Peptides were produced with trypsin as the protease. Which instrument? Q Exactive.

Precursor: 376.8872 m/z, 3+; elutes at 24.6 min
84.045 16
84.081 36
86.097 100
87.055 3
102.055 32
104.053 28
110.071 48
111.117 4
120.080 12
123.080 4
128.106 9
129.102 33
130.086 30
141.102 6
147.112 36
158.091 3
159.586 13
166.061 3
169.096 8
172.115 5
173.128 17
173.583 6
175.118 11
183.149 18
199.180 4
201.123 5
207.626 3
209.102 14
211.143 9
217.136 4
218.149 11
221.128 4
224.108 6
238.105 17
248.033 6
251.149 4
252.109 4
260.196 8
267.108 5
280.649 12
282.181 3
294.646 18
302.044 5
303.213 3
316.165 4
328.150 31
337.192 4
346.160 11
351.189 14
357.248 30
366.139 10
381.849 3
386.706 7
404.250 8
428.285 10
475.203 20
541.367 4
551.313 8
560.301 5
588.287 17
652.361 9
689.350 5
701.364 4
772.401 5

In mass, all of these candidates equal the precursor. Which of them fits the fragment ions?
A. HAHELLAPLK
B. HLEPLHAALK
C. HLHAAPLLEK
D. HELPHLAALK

The peptide is HAHELLAPLK (A). Tally of matched b and y ions: 16 for A, 3 for B, 2 for C and 3 for D.

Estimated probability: 0.99
Annotation:
| m/z | ion |
|---|---|
| 147.112 | y1 |
| 260.196 | y2 |
| 357.248 | y3 |
| 428.285 | y4 |
| 541.367 | y5 |
| 209.102 | b2 |
| 346.160 | b3 |
| 173.583 | b3++ |
| 475.203 | b4 |
| 238.105 | b4++ |
| 588.287 | b5 |
| 294.646 | b5++ |
| 701.364 | b6 |
| 351.189 | b6++ |
| 772.401 | b7 |
| 386.706 | b7++ |
| 129.102 | y1-H2O |
| 130.086 | y1-NH3 |
| 328.150 | b3-H2O |
| 141.102 | internal AP-CO |
| 169.096 | internal AP |
| 183.149 | internal PL-CO |
| 211.143 | internal PL |
| 267.108 | internal HE |
| 282.181 | internal LAP |
| 84.045 | imm E-H2O |
| 84.081 | imm K-NH3 |
| 86.097 | imm L/I |
| 102.055 | imm E |
| 110.071 | imm H |